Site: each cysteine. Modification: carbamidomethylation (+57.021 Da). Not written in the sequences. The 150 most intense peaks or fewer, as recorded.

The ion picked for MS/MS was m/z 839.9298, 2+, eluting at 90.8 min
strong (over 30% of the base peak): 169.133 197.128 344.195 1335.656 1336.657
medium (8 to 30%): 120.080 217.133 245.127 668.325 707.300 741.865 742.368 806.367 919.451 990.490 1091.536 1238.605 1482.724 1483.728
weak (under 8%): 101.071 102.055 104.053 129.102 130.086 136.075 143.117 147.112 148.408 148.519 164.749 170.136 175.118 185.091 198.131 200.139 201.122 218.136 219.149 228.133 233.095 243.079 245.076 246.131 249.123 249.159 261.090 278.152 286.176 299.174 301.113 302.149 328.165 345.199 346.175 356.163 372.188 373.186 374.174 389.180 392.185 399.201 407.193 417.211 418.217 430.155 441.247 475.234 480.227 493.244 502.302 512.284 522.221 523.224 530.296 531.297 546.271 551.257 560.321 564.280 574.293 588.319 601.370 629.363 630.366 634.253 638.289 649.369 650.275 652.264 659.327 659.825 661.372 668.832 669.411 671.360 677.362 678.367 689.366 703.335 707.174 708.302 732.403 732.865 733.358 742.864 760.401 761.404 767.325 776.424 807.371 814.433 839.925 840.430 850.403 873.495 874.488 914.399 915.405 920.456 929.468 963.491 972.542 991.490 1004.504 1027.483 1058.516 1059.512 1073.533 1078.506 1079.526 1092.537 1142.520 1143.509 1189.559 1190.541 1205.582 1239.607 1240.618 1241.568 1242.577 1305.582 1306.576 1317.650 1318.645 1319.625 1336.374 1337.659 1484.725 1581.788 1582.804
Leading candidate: PVFPFTAIVGQDEMK (almost certain, 99%)
Molecular formula: C78H119N17O22S
Monoisotopic mass: 1677.8436 Da
Intensity explained: 87%
Bond coverage: 14 of 14
Source protein: Mg-protoporphyrin IX chelatase (AXG93_698s1030, A0A176VEP4)
Order not shown by the fragments: none
Peak annotations: 101.071 immonium Q; 102.055 immonium E; 104.053 immonium M; 120.080 immonium F; 129.102 y1-H2O; 130.086 y1-NH3; 147.112 y1; 169.133 a2; 170.136 a2 iso1; 197.128 b2; 198.131 b2 iso1; 217.133 int(FP-CO); 218.136 int(FP-CO) iso1; 233.095 int(EM-CO); 243.079 int(EM-H2O); 245.076 int(DE); 245.127 int(FP); 246.131 int(FP) iso1; 249.123 int(FT); 261.090 int(EM); 278.152 y2; 286.176 int(TAI); 301.113 int(GQD); 328.165 int(PFT-H2O); 344.195 b3; 345.199 b3 iso1; 346.175 int(PFT); 389.180 y3-H2O; 407.193 y3; 417.211 int(PFTA); 418.217 int(PFTA) iso1; 430.155 int(GQDE); 441.247 b4; 493.244 int(FPFT); 522.221 y4; 523.224 y4 iso1; 530.296 int(PFTAI); 531.297 int(PFTAI) iso1; 546.271 y10²⁺; 560.321 a5; 588.319 b5; 629.363 int(PFTAIV); 630.366 int(PFTAIV) iso1; 650.275 y5; 659.327 y12-H2O²⁺; 659.825 y12-H2O²⁺ iso1; 661.372 a6; 668.325 y12²⁺; 668.832 y12²⁺ iso1; 689.366 b6; 707.300 y6; 708.302 y6 iso1; 732.403 a7; 732.865 y13-H2O²⁺; 733.358 y13-NH3²⁺; 741.865 y13²⁺; 742.368 y13²⁺ iso1; 742.864 y13²⁺ iso2; 760.401 b7; 761.404 b7 iso1; 806.367 y7; 807.371 y7 iso1; 839.925 precursor²⁺; 840.430 precursor²⁺ iso1; 919.451 y8; 920.456 y8 iso1; 990.490 y9; 991.490 y9 iso1; 1073.533 y10-H2O; 1091.536 y10; 1092.537 y10 iso1; 1238.605 y11; 1239.607 y11 iso1; 1240.618 y11 iso2; 1317.650 y12-H2O; 1318.645 y12-H2O iso1; 1335.656 y12; 1336.657 y12 iso1; 1337.659 y12 iso2; 1482.724 y13; 1483.728 y13 iso1; 1484.725 y13 iso2; 1581.788 y14; 1582.804 y14 iso1

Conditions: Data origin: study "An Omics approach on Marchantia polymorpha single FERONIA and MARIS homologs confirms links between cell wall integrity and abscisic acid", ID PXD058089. This sample is of Marchantia polymorpha origin. Sample details: run type: fraction series; material: thallus with rhizoids; pooled conditions: Tak-1, Tak-2, Mpfer-1, Mpmri-1; extract: strong cation exchange fractionation; fraction: SCX fraction 7. Digestion was done with trypsin. Mass spectrometer: Q Exactive Plus. Fragmentation method: HCD.